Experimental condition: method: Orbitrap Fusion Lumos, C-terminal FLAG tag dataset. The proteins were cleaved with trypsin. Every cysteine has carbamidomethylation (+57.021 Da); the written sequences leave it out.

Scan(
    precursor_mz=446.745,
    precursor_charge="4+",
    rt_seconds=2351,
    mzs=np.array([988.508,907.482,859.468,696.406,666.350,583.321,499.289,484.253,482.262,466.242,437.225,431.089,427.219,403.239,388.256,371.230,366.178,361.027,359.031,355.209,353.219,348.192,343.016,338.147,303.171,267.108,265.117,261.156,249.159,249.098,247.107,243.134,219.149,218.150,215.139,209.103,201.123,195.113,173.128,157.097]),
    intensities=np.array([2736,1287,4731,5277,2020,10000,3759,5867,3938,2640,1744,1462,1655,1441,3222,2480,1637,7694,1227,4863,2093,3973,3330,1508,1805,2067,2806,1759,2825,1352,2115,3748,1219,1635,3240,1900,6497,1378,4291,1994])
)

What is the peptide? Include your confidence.
KLEQPSLEYLVEHAK
P(correct): 99%
Runners-up: nothing close

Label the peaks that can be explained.
  218.15 y2
  355.21 y3
  484.25 y4
  583.32 y5
  195.11 y5+++
  696.41 y6
  859.47 y7
  988.51 y8
  371.23 b3
  499.29 b4
  201.12 y2-NH3
  466.24 y4-H2O
  353.22 b3-H2O
  482.26 b4-NH3
  666.35 b6-NH3
  907.48 b8-H2O
  209.10 int. HA
  215.14 int. LE-CO
  243.13 int. LE
  249.10 int. EH-H2O
  267.11 int. EH
  338.15 int. EHA
  366.18 int. VEH
  427.22 int. PSLE